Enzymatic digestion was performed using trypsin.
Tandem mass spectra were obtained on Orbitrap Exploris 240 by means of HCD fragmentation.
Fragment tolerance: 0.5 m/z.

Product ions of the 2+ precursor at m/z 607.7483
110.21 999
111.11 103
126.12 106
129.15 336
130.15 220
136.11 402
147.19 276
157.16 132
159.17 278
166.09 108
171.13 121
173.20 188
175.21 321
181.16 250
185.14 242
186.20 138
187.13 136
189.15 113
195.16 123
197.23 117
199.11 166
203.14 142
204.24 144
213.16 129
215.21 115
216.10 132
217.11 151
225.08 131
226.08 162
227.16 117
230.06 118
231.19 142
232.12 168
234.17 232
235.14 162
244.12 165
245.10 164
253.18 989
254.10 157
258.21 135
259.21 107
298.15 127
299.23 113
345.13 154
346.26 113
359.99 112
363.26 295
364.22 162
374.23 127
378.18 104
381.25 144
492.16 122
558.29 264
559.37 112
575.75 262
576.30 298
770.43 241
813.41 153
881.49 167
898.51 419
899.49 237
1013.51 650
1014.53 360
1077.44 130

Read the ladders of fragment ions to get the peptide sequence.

The neutral mass of the precursor (m/z 607.7483, 2+) is 1213.482 Da.

y-ion series, C-terminus onward, starting at 19.018 (water plus a proton):
y1 175.21: +156.19 = R
y2 232.12: +56.91 = G
y4 558.29: +326.17 = a mass that would fit Y + Y
y(n) 1077.44: +519.15 = a gap, not read here
Subtract the last y ion from the whole peptide (MH+): 137.05 = H

b series, N-terminal end first, starting from the mass of a proton (1.007):
b2 253.18: +252.17 = a mass that would fit D + H
b3 381.25: +128.07 = K/Q

Across the two ladders, b 253.18 to the complement of y 1077.44: 115.12 = D
Across the two ladders, b 381.25 to the complement of y 558.29: 275.96 = a mass that would fit E + F, or E + M(+15.99), or L/I + Y

Combined: HD(K/Q)[275.96 Da][326.17 Da]GR. These steps give only the mass of each gap.

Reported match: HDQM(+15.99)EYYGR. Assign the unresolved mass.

M(+15.99)E accounts for the 275.96 gap (calc. 276.078).
YY accounts for the 326.17 gap (calc. 326.127).
Peptide mass: 1213.482 Da (calculated).

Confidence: near certain
Explained peaks:
253.18  b2
136.11  Y immonium
175.21  y1
363.26  b3-H2O
558.29  y4
232.12  y2
381.25  b3
157.16  y1-H2O
225.08  a2
1077.44  y8
215.21  y2-NH3
559.37  y4+i
378.18  y3-NH3